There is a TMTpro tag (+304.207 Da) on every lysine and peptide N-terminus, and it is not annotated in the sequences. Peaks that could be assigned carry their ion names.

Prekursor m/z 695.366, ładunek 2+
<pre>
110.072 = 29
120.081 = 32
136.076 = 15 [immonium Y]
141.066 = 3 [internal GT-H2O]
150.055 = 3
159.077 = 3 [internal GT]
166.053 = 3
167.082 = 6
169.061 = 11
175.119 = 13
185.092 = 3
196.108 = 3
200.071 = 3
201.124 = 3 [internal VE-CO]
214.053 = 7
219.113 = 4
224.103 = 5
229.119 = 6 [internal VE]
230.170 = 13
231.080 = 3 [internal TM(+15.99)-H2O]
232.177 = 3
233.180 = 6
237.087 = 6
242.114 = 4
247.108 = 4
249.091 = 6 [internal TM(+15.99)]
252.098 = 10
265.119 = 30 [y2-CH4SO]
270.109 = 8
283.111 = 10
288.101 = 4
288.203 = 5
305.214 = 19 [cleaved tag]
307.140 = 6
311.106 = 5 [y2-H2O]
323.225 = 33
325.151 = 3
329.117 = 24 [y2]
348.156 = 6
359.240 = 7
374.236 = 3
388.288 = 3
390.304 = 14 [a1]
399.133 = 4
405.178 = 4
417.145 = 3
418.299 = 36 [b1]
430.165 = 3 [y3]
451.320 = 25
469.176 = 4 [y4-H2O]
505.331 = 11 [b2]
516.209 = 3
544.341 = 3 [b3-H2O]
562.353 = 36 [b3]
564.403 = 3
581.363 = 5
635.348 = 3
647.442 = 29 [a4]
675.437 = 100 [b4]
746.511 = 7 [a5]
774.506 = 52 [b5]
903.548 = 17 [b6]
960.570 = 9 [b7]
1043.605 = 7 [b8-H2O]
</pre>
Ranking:
1. ISGLVEGTM(+15.99)Y 0.99
Mods: oxidation on M9 | Explained intensity: 59% | Backbone bonds with an ion: 8 of 9 | Source protein: Titin (TTN, Q8WZ42) | Location: 30525-30534 | Taxon: Homo sapiens | Neutral mass: 1388.717 Da

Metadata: Taxon: Homo sapiens. Enzyme used for proteolysis: trypsin. Which instrument? Q Exactive HF-X. Peaks come from MaxQuant's processed lists, in which most multiply charged fragments are given as 1+.